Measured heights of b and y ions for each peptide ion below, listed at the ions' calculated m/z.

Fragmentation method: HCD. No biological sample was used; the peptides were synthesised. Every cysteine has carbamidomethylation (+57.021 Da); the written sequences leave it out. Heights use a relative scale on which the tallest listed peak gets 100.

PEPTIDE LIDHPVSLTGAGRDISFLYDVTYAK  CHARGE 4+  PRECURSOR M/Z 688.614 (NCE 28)
147.113  8.7 = y1
218.150  8.3 = y2
227.175  7.1 = b2
381.213  9.6 = y3
381.711  3.7 = b7^2
430.213  23.4 = y7^2
438.253  3.2 = b8^2
479.261  9.4 = b4
482.261  26.6 = y4
486.755  4.9 = y8^2
488.777  6.5 = b9^2
560.290  3.6 = y9^2
581.329  31.7 = y5
626.320  3.1 = y17^3
631.679  2.4 = b18^3
696.356  75.9 = y6
716.881  6.3 = b14^2
717.861  3.8 = y12^2
762.414  13.5 = b7
773.423  11.6 = b15^2
816.939  44.0 = b16^2
824.422  10.5 = y14^2
842.427  9.2 = y23^3
845.436  3.1 = b23^3
859.420  94.0 = y7
859.941  10.1 = y15^2
875.499  14.2 = b8
888.452  33.7 = y16^2
890.473  100.0 = b17^2
938.976  20.0 = y17^2
947.015  47.9 = b18^2
972.504  13.1 = y8
1086.060  4.4 = b20^2

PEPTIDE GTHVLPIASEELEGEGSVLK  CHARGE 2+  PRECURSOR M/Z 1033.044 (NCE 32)
147.113  4.3 = y1
260.197  6.4 = y2
296.135  95.6 = b3
395.204  100.0 = b4
503.319  9.5 = y5
508.288  42.3 = b5
567.793  2.8 = b11^2
632.361  3.6 = y6
689.383  21.7 = y7
718.425  3.0 = b7
818.425  4.0 = y8
931.509  7.9 = y9
1060.552  4.9 = y10
1276.627  9.7 = y12
1347.664  10.8 = y13
1460.748  3.5 = y14
1557.801  75.1 = y15
1670.885  16.9 = y16
1769.953  5.6 = y17

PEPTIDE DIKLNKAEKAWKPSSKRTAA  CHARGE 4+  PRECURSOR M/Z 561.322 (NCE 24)
161.092  7.6 = y2
229.118  14.6 = b2
409.230  30.9 = y8^2
444.258  5.3 = y12^3
475.945  10.5 = b12^3
510.951  16.7 = y14^3
520.809  14.8 = b9^2
566.317  9.9 = y10^2
566.318  9.9 = b15^3
591.664  9.0 = y16^3
601.836  20.1 = y11^2
629.358  57.1 = y17^3
665.883  7.1 = y12^2
672.057  100.0 = y18^3
712.435  7.3 = b6
713.414  16.0 = b12^2
720.400  7.3 = y7
730.404  8.3 = y13^2
765.923  6.8 = y14^2

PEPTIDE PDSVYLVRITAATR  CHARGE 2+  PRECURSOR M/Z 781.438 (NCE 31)
175.119  14.9 = y1
213.087  3.9 = b2
276.167  1.4 = y2
300.119  7.7 = b3
347.204  0.8 = y3
399.187  5.0 = b4
418.241  1.8 = y4
444.275  0.8 = y8^2
500.817  1.2 = y9^2
519.289  2.9 = y5
562.251  2.2 = b5
582.348  2.2 = y10^2
608.340  0.6 = b11^2
631.883  1.7 = y11^2
632.373  4.8 = y6
643.859  0.7 = b12^2
675.399  100.0 = y12^2
732.912  2.4 = y13^2
788.474  1.0 = y7
930.504  1.7 = b8
1043.588  1.5 = b9
1144.636  1.0 = b10
1215.673  1.1 = b11
1286.710  1.7 = b12
1387.758  3.6 = b13

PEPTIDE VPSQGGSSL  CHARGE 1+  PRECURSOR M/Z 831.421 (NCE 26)
197.128  13.0 = b2
219.134  1.6 = y2
284.160  2.6 = b3
306.166  0.8 = y3
363.187  0.7 = y4
412.219  39.9 = b4
420.209  6.5 = y5
469.241  16.4 = b5
526.262  16.2 = b6
548.267  23.2 = y6
613.294  31.7 = b7
635.299  22.6 = y7
700.326  26.9 = b8
732.352  100.0 = y8

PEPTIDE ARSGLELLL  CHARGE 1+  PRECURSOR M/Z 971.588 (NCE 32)
228.146  27.3 = b2
245.186  7.7 = y2
315.178  15.6 = b3
372.199  5.5 = b4
485.283  9.4 = b5
614.326  100.0 = b6
727.410  26.6 = b7
840.494  46.9 = b8
900.551  6.0 = y8

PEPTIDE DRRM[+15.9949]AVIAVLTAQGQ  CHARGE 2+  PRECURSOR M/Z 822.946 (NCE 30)
147.076  62.5 = y1
204.098  11.8 = y2
504.241  11.4 = y5
514.787  10.7 = b9^2
571.329  12.1 = b10^2
617.325  19.7 = y6
621.853  19.3 = b11^2
657.372  13.3 = b12^2
721.401  27.7 = b13^2
745.377  30.2 = b6
749.912  37.7 = b14^2
765.433  100.0 = y14^2

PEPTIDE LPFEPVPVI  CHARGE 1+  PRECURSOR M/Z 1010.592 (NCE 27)
211.144  4.2 = b2
231.170  0.8 = y2
328.223  46.6 = y3
358.213  4.9 = b3
427.292  1.3 = y4
487.255  35.9 = b4
524.344  27.3 = y5
584.308  14.1 = b5
653.387  3.1 = y6
683.376  100.0 = b6
780.429  2.1 = b7
800.455  1.0 = y7
879.497  14.3 = b8
897.508  5.1 = y8

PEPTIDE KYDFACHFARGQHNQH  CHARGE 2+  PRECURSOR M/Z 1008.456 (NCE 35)
156.077  86.8 = y1
284.135  11.7 = y2
292.166  8.2 = b2
398.178  44.2 = y3
407.193  32.4 = b3
535.232  26.0 = b8^2
535.237  26.0 = y4
554.261  9.8 = b4
625.298  18.4 = b5
696.310  9.5 = y11^2
720.317  22.1 = y6
731.829  7.2 = y12^2
785.329  17.7 = b6
805.363  49.8 = y13^2
809.870  32.8 = b13^2
862.877  26.0 = y14^2
866.892  100.0 = b14^2
876.418  26.5 = y7
922.388  43.6 = b7
930.921  72.6 = b15^2
944.408  25.3 = y15^2
947.455  43.5 = y8
1069.456  11.3 = b8
1094.524  56.7 = y9
1231.583  26.8 = y10
1296.594  8.1 = b10
1391.613  18.2 = y11
1481.674  8.1 = b12

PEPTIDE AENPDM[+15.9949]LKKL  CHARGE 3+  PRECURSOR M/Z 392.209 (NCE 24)
132.102  3.4 = y1
201.087  36.7 = b2
260.197  9.5 = y2
315.130  4.2 = b3
324.709  1.3 = y5^2
382.223  4.4 = y6^2
388.292  1.7 = y3
430.749  80.8 = y7^2
487.771  100.0 = y8^2
501.376  1.3 = y4
552.292  15.3 = y9^2
648.411  3.5 = y5
763.438  4.5 = y6
860.491  7.3 = y7

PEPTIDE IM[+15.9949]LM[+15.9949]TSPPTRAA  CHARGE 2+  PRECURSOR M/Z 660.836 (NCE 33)
161.092  1.4 = y2
261.127  54.4 = b2
306.677  3.0 = y6^2
317.193  3.5 = y3
374.211  21.8 = b3
418.241  2.8 = y4
474.234  1.8 = y9^2
515.294  13.2 = y5
521.246  7.6 = b4
530.776  3.0 = y10^2
580.794  1.7 = b10^2
604.294  4.1 = y11^2
612.346  100.0 = y6
622.294  1.6 = b5
699.378  35.7 = y7
709.326  1.3 = b6
800.426  57.0 = y8
947.461  22.7 = y9
1060.546  39.0 = y10
1207.581  1.6 = y11

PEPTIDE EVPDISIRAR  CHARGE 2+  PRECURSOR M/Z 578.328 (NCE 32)
175.119  5.3 = y1
229.118  4.1 = b2
246.156  1.4 = y2
301.690  1.0 = y5^2
326.171  2.2 = b3
358.232  49.7 = y6^2
402.257  0.8 = y3
415.746  1.0 = y7^2
441.198  0.3 = b4
455.753  16.3 = b8^2
464.272  100.0 = y8^2
513.806  19.1 = y9^2
515.341  1.0 = y4
602.373  4.0 = y5
715.457  3.0 = y6
830.484  1.9 = y7
910.499  7.5 = b8
927.537  13.7 = y8
981.536  1.3 = b9

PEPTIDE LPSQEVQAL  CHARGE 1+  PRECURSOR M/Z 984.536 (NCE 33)
132.102  6.0 = y1
211.144  24.5 = b2
298.176  12.5 = b3
331.198  6.5 = y3
426.235  37.8 = b4
430.266  1.8 = y4
555.277  100.0 = b5
654.346  50.8 = b6
687.367  1.7 = y6
782.404  29.4 = b7
853.441  15.3 = b8
871.452  8.5 = y8